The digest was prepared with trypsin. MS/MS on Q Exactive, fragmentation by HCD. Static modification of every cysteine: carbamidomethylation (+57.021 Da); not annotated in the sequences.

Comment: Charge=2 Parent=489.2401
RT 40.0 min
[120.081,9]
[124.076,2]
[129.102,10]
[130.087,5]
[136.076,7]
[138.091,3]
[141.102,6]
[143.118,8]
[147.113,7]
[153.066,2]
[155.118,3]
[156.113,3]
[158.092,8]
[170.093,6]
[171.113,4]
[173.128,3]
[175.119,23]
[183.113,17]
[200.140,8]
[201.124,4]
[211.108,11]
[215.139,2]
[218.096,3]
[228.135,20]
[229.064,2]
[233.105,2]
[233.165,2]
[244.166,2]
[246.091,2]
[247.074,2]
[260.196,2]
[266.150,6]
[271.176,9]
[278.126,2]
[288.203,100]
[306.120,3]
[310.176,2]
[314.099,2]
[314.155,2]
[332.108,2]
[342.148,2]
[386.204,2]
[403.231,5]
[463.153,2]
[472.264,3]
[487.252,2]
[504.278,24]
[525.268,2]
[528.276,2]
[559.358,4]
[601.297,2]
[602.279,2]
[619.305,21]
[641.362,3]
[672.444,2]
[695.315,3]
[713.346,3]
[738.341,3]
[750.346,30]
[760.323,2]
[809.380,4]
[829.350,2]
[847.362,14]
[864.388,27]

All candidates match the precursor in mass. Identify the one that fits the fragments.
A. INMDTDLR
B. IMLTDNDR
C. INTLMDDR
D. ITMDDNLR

A (INMDTDLR).

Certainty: 0.99
Marked peaks: 158.092 y1-NH3; 175.119 y1; 200.140 a2; 211.108 b2-NH3; 218.096 int(NM-CO); 228.135 b2; 246.091 int(NM); 247.074 int(MD); 271.176 y2-NH3; 288.203 y2; 314.099 int(DTD-H2O); 332.108 int(DTD); 342.148 b3-NH3; 386.204 y3-NH3; 403.231 y3; 463.153 int(MDTD); 487.252 y4-NH3; 504.278 y4; 601.297 y5-H2O; 602.279 y5-NH3; 619.305 y5; 750.346 y6; 847.362 y7-NH3; 864.388 y7